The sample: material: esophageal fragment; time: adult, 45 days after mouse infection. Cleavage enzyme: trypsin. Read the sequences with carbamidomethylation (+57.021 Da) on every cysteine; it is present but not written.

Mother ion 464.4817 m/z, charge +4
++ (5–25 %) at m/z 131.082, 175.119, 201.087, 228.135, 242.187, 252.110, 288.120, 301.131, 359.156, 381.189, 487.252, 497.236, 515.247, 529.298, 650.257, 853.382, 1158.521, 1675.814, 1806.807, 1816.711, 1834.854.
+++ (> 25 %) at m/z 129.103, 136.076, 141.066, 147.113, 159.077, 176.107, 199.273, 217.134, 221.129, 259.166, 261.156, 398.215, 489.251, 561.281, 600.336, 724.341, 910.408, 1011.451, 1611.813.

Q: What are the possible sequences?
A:
#1 LKGTEAPFTGEYYHNK - 0.99

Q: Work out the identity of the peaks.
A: 910.408 [y7], 129.103 [y1-H2O], 1011.451 [y8], 136.076 [immonium Y], 398.215 [y3], 724.341 [y5], 261.156 [y2], 561.281 [y4], 600.336 [b6], 159.077 [internal GT], 147.113 [y1], 141.066 [internal GT-H2O], 252.110 [internal HN], 288.120 [internal GTE], 1158.521 [y9], 301.131 [internal YH], 242.187 [b2], 131.082 [y2++], 529.298 [b5], 381.189 [y3-NH3], 853.382 [y6], 201.087 [internal EA], 359.156 [internal GTEA]

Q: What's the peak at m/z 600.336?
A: The ion observed at m/z 600.336 is b6. It represents the first 6 residues (LKGTEA), charge 1+.

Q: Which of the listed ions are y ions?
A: y1, y2, y3, y4, y5, y6, y7, y8 and y9.

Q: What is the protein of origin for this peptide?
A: Peptide-methionine (R)-S-oxide reductase (A0A3Q0KSP6), residues 41 to 56.

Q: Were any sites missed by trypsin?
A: After K2; 1 in total.